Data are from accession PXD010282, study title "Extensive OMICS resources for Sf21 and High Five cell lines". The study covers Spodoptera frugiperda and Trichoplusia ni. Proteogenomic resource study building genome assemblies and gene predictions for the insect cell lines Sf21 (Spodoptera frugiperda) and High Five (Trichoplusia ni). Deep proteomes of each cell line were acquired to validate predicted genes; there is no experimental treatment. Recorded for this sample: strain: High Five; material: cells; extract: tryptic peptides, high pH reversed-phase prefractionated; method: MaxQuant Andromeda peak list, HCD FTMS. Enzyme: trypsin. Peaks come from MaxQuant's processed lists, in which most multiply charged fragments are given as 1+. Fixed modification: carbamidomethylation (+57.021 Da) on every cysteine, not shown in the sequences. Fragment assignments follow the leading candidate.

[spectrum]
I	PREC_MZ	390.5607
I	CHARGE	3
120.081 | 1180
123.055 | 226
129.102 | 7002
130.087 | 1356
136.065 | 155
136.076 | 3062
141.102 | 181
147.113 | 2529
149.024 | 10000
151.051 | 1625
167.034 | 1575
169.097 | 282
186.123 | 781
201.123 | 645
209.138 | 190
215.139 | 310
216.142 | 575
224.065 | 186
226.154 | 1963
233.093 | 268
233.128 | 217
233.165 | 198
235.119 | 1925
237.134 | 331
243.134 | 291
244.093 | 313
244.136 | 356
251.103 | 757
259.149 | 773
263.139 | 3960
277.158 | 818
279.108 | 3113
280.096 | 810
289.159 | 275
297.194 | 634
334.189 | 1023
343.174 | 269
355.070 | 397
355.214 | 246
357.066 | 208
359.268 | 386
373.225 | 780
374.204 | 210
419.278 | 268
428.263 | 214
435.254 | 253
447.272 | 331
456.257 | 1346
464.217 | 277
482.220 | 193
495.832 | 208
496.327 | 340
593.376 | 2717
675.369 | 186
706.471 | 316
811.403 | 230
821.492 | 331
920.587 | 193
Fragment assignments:
- 129.102: y1-H2O
- 130.087: y1-NH3
- 136.076: immonium Y
- 147.113: y1
- 169.097: b2-NH3
- 186.123: b2
- 289.159: b5++
- 297.194: y5++
- 334.189: int. PHV
- 359.268: y3
- 447.272: int. LPHV
- 464.217: b4
- 496.327: y4
- 593.376: y5
- 706.471: y6
- 811.403: b7
- 821.492: y7
Likeliest peptide: GKYDLPHVIK (0.99)
Modified residues: none
Molecular formula: C55H88N14O14
Monoisotopic mass: 1168.6604 Da
Precursor mass error: -0.1 ppm
Share of listed intensity explained: 37%
Bond coverage: 7 of 9
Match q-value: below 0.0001
Precursor neutral mass: 1168.660 Da
Residues the ladder does not order: G1-K2, V8-I9